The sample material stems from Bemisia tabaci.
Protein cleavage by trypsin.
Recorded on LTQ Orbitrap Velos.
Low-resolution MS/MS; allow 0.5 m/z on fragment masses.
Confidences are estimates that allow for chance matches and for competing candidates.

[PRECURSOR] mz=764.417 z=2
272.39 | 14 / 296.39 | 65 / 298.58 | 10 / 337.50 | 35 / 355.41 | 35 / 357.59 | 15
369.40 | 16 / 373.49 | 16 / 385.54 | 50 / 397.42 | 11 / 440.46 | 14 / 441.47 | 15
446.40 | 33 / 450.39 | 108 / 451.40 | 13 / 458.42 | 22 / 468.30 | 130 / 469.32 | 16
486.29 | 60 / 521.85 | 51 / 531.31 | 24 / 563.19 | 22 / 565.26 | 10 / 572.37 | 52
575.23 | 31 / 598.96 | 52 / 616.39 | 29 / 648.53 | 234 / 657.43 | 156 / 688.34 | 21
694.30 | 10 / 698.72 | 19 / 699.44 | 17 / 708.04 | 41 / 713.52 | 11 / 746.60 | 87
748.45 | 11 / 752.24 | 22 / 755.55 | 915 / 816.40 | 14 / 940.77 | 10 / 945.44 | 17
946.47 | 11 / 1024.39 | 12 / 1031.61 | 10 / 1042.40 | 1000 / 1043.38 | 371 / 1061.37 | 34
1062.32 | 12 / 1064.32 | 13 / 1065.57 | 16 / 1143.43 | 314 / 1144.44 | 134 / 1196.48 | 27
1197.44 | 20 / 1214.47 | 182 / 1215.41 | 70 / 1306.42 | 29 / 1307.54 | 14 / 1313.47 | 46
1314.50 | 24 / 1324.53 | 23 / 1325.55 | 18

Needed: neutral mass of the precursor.
1526.819 Da, which is the difference m/z − 1.00728 multiplied by 2.

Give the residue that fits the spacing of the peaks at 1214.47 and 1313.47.
Gap: 99.00 | Match: valine (V) | Residue mass: 99.07

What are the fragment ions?
1042.40: y9, 755.55: precursor-H2O 2+, 1043.38: y9 M+1, 1143.43: y10, 648.53: y12-H2O 2+, 1214.47: y11, 657.43: y12 2+, 1144.44: y10 M+1, 468.30: b5-H2O, 1215.41: y11 M+1, 486.29: b5, 572.37: y10 2+, 521.85: y9 2+, 1313.47: y12, 708.04: y13 2+, 446.40: y4, 575.23: y5, 1306.42: b12-H2O, 1196.48: y11-H2O, 1314.50: y12 M+1, 1324.53: b12, 563.19: y10-H2O 2+, 688.34: y6, 1325.55: b12 M+1, 469.32: b5-H2O M+1

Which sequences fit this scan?
ITVATPEQLEELGK
Match confidence: 99%

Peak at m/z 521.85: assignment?
m/z 521.85 is labelled y9 2+, which refers to the last 9 residues (PEQLEELGK), charge 2+.

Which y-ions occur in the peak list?
y4, y5, y6, y9, y10, y11, y12 and y13.